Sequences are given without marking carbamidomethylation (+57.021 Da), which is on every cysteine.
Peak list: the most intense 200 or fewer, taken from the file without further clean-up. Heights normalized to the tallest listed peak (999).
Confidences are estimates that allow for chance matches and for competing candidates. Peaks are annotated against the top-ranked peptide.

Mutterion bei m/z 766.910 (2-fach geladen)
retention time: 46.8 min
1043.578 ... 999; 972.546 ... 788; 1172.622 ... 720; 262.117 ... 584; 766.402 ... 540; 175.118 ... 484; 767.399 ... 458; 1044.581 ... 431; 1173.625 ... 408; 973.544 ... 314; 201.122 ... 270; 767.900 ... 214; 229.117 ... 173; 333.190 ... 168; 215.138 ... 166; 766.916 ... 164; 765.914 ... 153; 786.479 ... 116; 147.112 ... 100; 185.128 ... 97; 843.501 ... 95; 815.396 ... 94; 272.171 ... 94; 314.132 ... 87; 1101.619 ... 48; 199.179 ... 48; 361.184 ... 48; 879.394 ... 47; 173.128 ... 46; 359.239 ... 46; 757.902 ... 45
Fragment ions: 1043.58 [y11], 972.55 [y10], 1172.62 [y12], 262.12 [b3], 175.12 [y1], 1044.58 [y11 iso1], 1173.63 [y12 iso1], 973.54 [y10 iso1], 201.12 [int(TV)], 229.12 [int(VE)], 333.19 [a4], 786.48 [y8], 185.13 [int(LA)], 843.50 [y9], 361.18 [b4], 173.13 [int(TV-28)], 359.24 [y3], 757.90 [prec-18(2+)]
Top hit: GGFVEAEGGGTVILAR
Posterior probability: 99%
Mods: none | Monoisotopic mass: 1531.7995 Da | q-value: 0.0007 | Observed mass: 1531.805 Da | Order taken from the database: G1-F3, G9-I13, L14-A15

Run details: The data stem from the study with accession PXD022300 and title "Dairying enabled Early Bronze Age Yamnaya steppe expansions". Sample conditions: organism: Homo sapiens; material: dental calculus (ancient). Digestion protease: trypsin. Note that the instrument was Q Exactive HF.